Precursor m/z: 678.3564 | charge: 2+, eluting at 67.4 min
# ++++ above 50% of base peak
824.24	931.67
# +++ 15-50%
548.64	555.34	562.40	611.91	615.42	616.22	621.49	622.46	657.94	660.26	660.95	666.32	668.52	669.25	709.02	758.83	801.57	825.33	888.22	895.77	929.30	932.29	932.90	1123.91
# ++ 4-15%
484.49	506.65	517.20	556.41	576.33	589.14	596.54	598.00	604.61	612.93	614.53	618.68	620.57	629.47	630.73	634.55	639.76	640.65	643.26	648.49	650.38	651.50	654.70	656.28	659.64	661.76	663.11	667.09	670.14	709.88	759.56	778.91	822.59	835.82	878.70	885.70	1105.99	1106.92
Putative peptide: ELALQPKDDIVD (probable, 95%)
PTMs: none
Chemical formula: C59H98N14O22
Monoisotopic mass: 1354.6980 Da
Precursor mass error: +0.2 ppm
Share of listed intensity explained: 13%
Cleavages seen: 4 of 11
Protein match: Glycine--tRNA ligase (GARS1, P41250)
Protein positions: 109-120
Organism: Homo sapiens
Fragment ions:
555.34 b5
556.41 b5 isotope
576.33 y5
611.91 b11^2
634.55 b6-H2O
801.57 y7
895.77 b8

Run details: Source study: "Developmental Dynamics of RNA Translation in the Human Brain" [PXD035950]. This one is from Homo sapiens. Conditions of this sample: material: neurons. Proteolysis was carried out with trypsin. Note that the data were acquired on LTQ Orbitrap Velos with CID fragmentation. Expect fragment mass errors of up to 0.5 m/z.